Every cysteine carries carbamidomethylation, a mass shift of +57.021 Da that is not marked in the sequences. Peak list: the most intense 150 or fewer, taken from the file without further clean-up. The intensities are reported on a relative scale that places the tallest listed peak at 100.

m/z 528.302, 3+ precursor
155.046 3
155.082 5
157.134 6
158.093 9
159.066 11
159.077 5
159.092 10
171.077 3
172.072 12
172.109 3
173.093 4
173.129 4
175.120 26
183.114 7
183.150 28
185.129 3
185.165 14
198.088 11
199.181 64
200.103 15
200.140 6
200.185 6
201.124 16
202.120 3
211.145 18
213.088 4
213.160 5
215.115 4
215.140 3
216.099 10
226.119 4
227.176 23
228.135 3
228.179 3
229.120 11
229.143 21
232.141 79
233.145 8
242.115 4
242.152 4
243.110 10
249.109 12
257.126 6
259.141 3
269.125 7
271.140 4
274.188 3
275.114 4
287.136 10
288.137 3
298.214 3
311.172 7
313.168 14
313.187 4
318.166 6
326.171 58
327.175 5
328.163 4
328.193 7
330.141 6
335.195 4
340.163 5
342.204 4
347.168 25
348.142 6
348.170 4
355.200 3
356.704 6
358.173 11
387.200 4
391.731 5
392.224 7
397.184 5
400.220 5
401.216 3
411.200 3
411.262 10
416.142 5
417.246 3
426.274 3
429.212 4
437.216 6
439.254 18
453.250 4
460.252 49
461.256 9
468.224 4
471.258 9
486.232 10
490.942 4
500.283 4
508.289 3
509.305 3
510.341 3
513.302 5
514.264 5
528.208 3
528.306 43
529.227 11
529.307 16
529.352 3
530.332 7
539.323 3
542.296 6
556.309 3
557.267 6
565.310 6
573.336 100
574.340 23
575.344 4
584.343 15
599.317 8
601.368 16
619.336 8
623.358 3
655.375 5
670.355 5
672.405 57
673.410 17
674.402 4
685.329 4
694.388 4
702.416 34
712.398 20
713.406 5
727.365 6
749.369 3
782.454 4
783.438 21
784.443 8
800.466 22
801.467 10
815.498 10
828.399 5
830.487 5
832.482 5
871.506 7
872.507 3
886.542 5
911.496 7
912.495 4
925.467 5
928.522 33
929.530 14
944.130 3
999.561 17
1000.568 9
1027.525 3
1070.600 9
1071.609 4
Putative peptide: LIASGAAAGAQVLLDGR
Match confidence: high
Mods: none
Molecular formula: C68H119N21O22
Bonds covered: 13 of 16
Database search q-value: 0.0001
Source protein: methylmalonate-semialdehyde dehydrogenase (CoA acylating) (CHLRE_16g675650v5, A8J3L9)
Position in protein: 367-383
Taxon: Chlamydomonas reinhardtii
Precursor neutral mass: 1581.884 Da
Explained peaks:
internal-IA-CO: 157.13
y_1-NH3: 158.09
internal-AS: 159.08
internal-AQ-CO: 172.11
y_1: 175.12
internal-IA: 185.13
internal-VL-CO: 185.17
internal-ASG-H2O: 198.09
a_2: 199.18
internal-AQ: 200.10
internal-QV-CO: 200.14
a_2 isotope: 200.19
internal-LD-CO: 201.12
internal-VL: 213.16
y_2-NH3: 215.12
internal-ASG: 216.10
b_2: 227.18
internal-QV: 228.14
b_2 isotope: 228.18
internal-LD: 229.12
y_2: 232.14
y_2 isotope: 233.15
internal-GAQ: 257.13
internal-GAAA: 271.14
internal-ASGA: 287.14
internal-ASGA isotope: 288.14
b_3: 298.21
internal-AGAQ: 328.16
y_6-NH3++: 328.19
y_3-NH3: 330.14
internal-LLD: 342.20
y_3: 347.17
y_3 isotope: 348.17
y_7-H2O++: 391.73
y_7-NH3++: 392.22
y_4: 460.25
y_4 isotope: 461.26
y_10++: 500.28
b_6: 513.30
p+++: 528.31
y_5-NH3: 556.31
y_5: 573.34
y_5 isotope: 574.34
y_5 2nd isotope: 575.34
b_7: 584.34
b_8: 655.38
y_15-NH3++: 670.36
y_6: 672.41
y_6 isotope: 673.41
b_9-H2O: 694.39
b_9: 712.40
b_9 isotope: 713.41
y_7-H2O: 782.45
b_10: 783.44
b_10 isotope: 784.44
y_7: 800.47
y_7 isotope: 801.47
y_8: 871.51
y_8 isotope: 872.51
b_11: 911.50
b_11 isotope: 912.50
y_9: 928.52
y_9 isotope: 929.53
y_10: 999.56
y_10 isotope: 1000.57
y_11: 1070.60
y_11 isotope: 1071.61

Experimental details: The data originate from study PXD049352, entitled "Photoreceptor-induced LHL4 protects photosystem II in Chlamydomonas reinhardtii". The biological source of the sample is Chlamydomonas reinhardtii. Enzymatic digestion was performed using trypsin. Spectra from Orbitrap Exploris 480.